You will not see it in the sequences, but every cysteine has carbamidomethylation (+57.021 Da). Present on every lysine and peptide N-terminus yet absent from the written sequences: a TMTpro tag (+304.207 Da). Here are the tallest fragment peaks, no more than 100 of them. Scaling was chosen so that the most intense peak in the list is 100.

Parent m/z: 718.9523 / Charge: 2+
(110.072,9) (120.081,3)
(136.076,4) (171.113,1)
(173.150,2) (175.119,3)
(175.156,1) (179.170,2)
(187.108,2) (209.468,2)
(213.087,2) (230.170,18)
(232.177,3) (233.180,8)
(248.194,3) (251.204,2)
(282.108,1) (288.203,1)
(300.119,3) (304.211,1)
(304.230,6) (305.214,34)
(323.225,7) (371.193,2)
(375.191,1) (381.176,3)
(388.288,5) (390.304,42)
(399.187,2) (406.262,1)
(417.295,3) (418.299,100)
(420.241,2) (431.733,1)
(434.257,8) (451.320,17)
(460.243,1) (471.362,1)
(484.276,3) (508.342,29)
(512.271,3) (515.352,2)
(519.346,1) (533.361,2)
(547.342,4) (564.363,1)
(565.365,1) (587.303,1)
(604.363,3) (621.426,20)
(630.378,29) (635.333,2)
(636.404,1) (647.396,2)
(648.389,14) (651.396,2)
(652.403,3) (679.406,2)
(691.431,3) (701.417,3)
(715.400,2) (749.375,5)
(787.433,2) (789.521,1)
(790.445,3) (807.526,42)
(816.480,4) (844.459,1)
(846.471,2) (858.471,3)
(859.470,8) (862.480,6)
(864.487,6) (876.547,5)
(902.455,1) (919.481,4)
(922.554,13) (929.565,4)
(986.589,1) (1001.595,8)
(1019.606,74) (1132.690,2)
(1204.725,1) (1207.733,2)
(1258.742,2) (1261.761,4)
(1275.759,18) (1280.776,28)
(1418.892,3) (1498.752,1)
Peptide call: LPN(+0.98)SVLGK
Reliability: very high, 99%
Monoisotopic mass: 1435.8896 Da
Intensity explained: 63%
Backbone bonds with an ion: 6 of 7
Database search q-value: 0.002
Protein: EH domain-containing protein 2 (EHD2, A0A9F2MZI5)
Organism: Python bivittatus
Observed mass: 1435.890 Da
Order taken from the database: S4-V5
Fragment assignments: int. LG = 171.113 | int. SV = 187.108 | int. PN(+0.98) = 213.087 | int. PN(+0.98)S-H2O = 282.108 | int. PN(+0.98)S = 300.119 | cleaved tag = 305.214 | a1 = 390.304 | int. PN(+0.98)SV = 399.187 | b1 = 418.299 | y1 = 451.320 | y2 = 508.342 | int. PN(+0.98)SVL = 512.271 | b2 = 515.352 | y3 = 621.426 | b3 = 630.378 | y5-H2O = 789.521 | y5 = 807.526 | b5 = 816.480 | y6 = 922.554 | b6 = 929.565 | b7 = 986.589 | y7-H2O = 1001.595 | y7 = 1019.606

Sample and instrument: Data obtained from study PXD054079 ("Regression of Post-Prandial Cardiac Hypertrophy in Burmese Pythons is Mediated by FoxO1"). Taxonomy: Python bivittatus. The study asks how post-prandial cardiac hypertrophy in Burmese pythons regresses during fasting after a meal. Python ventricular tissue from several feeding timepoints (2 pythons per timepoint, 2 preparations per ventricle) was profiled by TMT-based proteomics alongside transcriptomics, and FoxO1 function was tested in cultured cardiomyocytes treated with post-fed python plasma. Experimental condition: material: heart ventricle tissue; mixed: pooled feeding timepoints (TMT multiplex). The digesting enzyme was trypsin. Recorded on Q Exactive HF-X. Peaks come from MaxQuant's processed lists, in which most multiply charged fragments are given as 1+.